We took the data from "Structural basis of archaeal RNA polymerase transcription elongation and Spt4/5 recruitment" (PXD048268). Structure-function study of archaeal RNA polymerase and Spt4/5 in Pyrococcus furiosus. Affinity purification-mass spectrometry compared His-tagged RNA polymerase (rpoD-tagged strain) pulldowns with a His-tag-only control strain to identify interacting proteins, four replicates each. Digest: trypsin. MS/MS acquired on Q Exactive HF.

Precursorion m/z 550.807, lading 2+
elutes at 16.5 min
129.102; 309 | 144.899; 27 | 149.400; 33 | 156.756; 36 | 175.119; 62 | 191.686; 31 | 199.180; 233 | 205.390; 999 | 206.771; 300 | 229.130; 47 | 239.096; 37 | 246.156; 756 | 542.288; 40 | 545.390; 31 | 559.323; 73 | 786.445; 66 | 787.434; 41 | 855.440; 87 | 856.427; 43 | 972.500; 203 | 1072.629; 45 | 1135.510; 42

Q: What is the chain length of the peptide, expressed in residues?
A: It has 11 residues.

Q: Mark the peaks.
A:
* 175.119 = y1+
* 246.156 = y2+
* 559.323 = y5+
* 786.445 = y8+
* 972.500 = y10+
* 542.288 = b6+
* 229.130 = y2-NH3+

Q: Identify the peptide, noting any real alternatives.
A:
1. KGEGAVVVDAR	high, 99%

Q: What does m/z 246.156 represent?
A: What appears at m/z 246.156 is y2+, namely the last 2 residues (AR), charge 1+.